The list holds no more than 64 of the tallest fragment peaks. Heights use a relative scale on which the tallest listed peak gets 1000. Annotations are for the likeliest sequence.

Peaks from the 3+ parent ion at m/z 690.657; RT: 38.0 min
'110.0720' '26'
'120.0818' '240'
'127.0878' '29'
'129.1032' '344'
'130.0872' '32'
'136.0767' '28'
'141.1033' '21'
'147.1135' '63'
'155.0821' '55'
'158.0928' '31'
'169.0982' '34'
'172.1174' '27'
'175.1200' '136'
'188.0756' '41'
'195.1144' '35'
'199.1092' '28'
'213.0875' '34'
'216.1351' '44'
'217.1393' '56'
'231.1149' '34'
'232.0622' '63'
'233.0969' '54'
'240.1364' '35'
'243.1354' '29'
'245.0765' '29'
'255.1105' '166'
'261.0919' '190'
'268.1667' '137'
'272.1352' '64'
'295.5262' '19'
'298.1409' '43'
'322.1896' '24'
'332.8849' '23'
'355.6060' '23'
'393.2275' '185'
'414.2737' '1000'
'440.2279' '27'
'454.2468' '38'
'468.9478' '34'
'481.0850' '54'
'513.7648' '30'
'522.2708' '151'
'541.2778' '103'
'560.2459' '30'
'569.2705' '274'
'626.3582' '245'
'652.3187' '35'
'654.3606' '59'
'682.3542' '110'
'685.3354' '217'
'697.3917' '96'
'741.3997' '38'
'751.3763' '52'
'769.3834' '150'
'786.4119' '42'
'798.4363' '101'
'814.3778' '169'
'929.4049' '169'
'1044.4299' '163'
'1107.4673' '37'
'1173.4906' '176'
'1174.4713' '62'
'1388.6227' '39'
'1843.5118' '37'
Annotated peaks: 120.0818 imm F; 136.0767 imm Y; 141.1033 int(PA-CO); 158.0928 y1-NH3; 169.0982 int(PA); 175.1200 y1; 216.1351 int(SK); 243.1354 int(EL); 245.0765 int(ED); 255.1105 b2-NH3; 272.1352 b2; 298.1409 int(PAE); 322.1896 y2; 393.2275 y3; 440.2279 b4; 454.2468 int(RPAE); 513.7648 b9²⁺; 522.2708 y4; 541.2778 a5; 569.2705 b5; 626.3582 int(PAELSK); 654.3606 a6; 682.3542 b6; 685.3354 y5; 751.3763 b7-H2O; 769.3834 b7; 814.3778 y6; 929.4049 y7; 1044.4299 y8
Suggested sequence: DRPAELSKEDDEYEAFR, 0.99
Molecular formula: C88H132N24O34 | Calculated monoisotopic mass: 2068.9338 Da | Bonds covered: 13 of 16 | Species: Homo sapiens | Neutral mass: 2068.949 Da

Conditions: Origin (species): Homo sapiens. Fragmented using HCD.